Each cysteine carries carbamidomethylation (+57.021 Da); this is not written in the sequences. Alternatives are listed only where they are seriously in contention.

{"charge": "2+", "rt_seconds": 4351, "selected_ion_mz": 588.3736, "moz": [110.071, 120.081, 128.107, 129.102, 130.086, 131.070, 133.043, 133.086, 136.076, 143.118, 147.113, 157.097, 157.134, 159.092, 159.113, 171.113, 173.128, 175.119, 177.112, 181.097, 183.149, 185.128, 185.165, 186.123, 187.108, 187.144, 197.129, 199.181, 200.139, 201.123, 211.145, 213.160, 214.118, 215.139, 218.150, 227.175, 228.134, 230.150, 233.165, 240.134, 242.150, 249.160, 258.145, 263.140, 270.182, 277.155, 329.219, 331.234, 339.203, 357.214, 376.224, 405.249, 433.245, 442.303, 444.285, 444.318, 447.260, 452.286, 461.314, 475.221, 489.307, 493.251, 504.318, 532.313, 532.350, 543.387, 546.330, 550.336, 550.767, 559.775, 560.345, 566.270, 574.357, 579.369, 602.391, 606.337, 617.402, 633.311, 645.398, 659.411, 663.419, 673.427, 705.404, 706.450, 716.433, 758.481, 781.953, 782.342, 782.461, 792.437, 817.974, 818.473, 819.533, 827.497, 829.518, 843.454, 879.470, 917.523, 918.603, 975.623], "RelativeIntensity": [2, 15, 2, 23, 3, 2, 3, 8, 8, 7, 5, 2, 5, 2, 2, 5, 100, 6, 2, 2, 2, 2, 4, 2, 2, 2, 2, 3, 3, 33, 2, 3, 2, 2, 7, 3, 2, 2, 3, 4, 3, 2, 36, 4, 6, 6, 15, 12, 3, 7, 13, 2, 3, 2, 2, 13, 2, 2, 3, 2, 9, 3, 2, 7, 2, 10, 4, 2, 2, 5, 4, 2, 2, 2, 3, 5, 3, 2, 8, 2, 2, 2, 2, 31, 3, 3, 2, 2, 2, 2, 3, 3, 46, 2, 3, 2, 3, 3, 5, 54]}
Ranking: {"SLGVLYVLLAK": "99%"}
Mods: none
Precursor mass error: +0.1 ppm
Explained intensity: 75%
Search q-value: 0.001
Neutral mass: 1174.733 Da
Order taken from the database: S1-L2
Marked peaks: 129.102 -> y1-H2O, 130.086 -> y1-NH3, 136.076 -> imm. Y, 143.118 -> int LG-CO, 147.113 -> y1, 157.097 -> int GV, 157.134 -> int LA-CO, 171.113 -> int LG, 173.128 -> a2, 185.128 -> int LA, 185.165 -> int VL-CO, 199.181 -> int LL-CO, 200.139 -> y2-H2O, 201.123 -> b2, 213.160 -> int VL, 218.150 -> y2, 227.175 -> int LL, 230.150 -> a3, 240.134 -> b3-H2O, 249.160 -> int LY-CO, 258.145 -> b3, 263.140 -> int YV, 270.182 -> int LGV, 277.155 -> int LY, 329.219 -> a4, 331.234 -> y3, 339.203 -> b4-H2O, 357.214 -> b4, 376.224 -> int VLY, 433.245 -> int GVLY, 444.318 -> y4, 452.286 -> b5-H2O, 489.307 -> int LYVL, 543.387 -> y5, 579.369 -> prec-H2O²⁺, 706.450 -> y6, 819.533 -> y7, 827.497 -> b8-H2O, 918.603 -> y8, 975.623 -> y9

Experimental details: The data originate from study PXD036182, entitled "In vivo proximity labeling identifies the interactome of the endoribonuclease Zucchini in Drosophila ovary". Sample organism: Drosophila melanogaster. Conditions of this sample: material: ovary; genotype: transgenic Zucchini-TurboID; treatment: bait: Zucchini-TurboID; extract: streptavidin-enriched biotinylated peptides. The digestion used trypsin. The instrument was Orbitrap Eclipse, and the fragmentation method was HCD.